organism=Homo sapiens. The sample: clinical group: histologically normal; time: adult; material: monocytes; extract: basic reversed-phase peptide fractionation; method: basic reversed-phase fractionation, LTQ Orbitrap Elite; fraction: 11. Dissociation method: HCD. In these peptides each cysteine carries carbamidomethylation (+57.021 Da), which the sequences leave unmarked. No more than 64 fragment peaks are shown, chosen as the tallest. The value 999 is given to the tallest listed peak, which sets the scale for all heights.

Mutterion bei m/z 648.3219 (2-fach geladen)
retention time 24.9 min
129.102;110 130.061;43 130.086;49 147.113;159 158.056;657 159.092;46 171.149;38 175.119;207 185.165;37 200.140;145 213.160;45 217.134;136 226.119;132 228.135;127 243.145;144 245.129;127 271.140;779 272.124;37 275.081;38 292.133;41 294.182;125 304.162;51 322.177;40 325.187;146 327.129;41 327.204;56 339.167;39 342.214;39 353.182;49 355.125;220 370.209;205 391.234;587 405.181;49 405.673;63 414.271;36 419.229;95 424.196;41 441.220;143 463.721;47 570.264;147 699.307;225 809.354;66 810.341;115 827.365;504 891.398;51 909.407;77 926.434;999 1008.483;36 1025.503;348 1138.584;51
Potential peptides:
* (carb)-NLVVQEEHER: firm, 99%
Modifications: carbamylation on the N-terminus
Elemental formula: C53H86N18O20
Monoisotopic mass: 1294.6266 Da
Bond coverage: 9 of 9
Taxon: Homo sapiens
Residues whose order the peaks leave open: none
Peaks accounted for:
129.102;110 [?] 130.061;43 [a1] 130.086;49 [?] 147.113;159 [?] 158.056;657 [b1] 159.092;46 [?] 171.149;38 [?] 175.119;207 [y1] 185.165;37 [int. LV-CO] 200.140;145 [int. VQ-CO] 213.160;45 [int. LV] 217.134;136 [?] 226.119;132 [?] 228.135;127 [int. VQ] 243.145;144 [a2] 245.129;127 [?] 271.140;779 [b2] 272.124;37 [?] 275.081;38 [?] 292.133;41 [?] 294.182;125 [?] 304.162;51 [y2] 322.177;40 [?] 325.187;146 [?] 327.129;41 [?] 327.204;56 [int. VVQ] 339.167;39 [?] 342.214;39 [a3] 353.182;49 [b3-NH3] 355.125;220 [?] 370.209;205 [b3] 391.234;587 [?] 405.181;49 [y6-H2O++] 405.673;63 [y6-NH3++] 414.271;36 [?] 419.229;95 [?] 424.196;41 [y3-NH3] 441.220;143 [y3] 463.721;47 [y7++] 570.264;147 [y4] 699.307;225 [y5] 809.354;66 [y6-H2O] 810.341;115 [y6-NH3] 827.365;504 [y6] 891.398;51 [?] 909.407;77 [y7-NH3] 926.434;999 [y7] 1008.483;36 [y8-NH3] 1025.503;348 [y8] 1138.584;51 [y9]